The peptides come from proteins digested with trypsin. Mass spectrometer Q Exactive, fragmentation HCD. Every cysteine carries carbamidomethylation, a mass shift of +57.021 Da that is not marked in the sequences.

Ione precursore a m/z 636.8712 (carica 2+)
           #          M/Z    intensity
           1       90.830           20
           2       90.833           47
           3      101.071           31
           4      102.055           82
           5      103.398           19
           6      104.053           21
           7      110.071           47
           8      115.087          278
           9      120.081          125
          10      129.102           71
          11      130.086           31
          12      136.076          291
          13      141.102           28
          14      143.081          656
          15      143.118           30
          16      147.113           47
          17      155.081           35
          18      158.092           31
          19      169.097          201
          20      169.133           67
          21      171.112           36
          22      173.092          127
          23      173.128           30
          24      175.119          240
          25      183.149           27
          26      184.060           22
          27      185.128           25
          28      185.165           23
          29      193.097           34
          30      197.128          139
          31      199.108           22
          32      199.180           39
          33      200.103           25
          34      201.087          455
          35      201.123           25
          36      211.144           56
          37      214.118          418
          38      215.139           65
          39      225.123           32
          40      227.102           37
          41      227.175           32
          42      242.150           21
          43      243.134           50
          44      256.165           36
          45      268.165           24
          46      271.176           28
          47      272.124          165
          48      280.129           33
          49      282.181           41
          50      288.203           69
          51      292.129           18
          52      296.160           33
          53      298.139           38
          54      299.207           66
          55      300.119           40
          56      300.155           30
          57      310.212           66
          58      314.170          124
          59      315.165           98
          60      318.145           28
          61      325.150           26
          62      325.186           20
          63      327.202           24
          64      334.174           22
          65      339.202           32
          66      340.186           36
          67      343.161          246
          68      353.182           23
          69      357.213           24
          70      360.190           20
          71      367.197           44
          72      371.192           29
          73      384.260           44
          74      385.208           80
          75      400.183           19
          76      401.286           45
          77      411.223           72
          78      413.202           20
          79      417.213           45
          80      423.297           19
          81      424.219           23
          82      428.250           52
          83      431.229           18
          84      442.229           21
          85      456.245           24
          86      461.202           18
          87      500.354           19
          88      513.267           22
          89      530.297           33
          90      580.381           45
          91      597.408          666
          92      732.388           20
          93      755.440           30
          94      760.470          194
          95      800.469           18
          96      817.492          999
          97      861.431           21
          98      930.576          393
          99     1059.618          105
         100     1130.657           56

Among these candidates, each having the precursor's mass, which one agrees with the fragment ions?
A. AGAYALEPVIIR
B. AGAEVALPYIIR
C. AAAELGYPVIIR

AAAELGYPVIIR, option C.

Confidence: 0.99
Annotation: 817.49 = y7+, 597.41 = y5+, 143.08 = b2+, 201.09 = internal-AE, 214.12 = b3+, 930.58 = y8+, 136.08 = immonium Y, 115.09 = a2+, 343.16 = b4+, 175.12 = y1+, 760.47 = y6+, 272.12 = internal-AAE, 197.13 = internal-PV, 173.09 = internal-AE-CO, 314.17 = internal-AEL, 1059.62 = y9+, 315.17 = a4+, 102.06 = immonium E, 385.21 = internal-AAEL, 288.20 = y2+, 169.13 = internal-PV-CO, 310.21 = internal-PVI, 215.14 = internal-EL-CO, 1130.66 = y10+, 428.25 = a5+, 243.13 = internal-EL, 401.29 = y3+, 580.38 = y5-NH3+, 417.21 = internal-GYPV, 384.26 = y3-NH3+, 199.18 = internal-II-CO, 171.11 = internal-LG, 296.16 = internal-AEL-H2O, 227.18 = internal-II, 225.12 = internal-EL-H2O, 158.09 = y1-NH3+, 143.12 = internal-LG-CO, 300.16 = internal-ELG, 371.19 = internal-AELG, 318.15 = internal-GYP, 271.18 = y2-NH3+, 325.15 = b4-H2O+, 456.25 = b5+, 513.27 = b6+, 334.17 = internal-LGY, 360.19 = internal-YPV, 500.35 = y4+, 423.30 = internal-PVII, 800.47 = y7-NH3+, 431.23 = internal-LGYP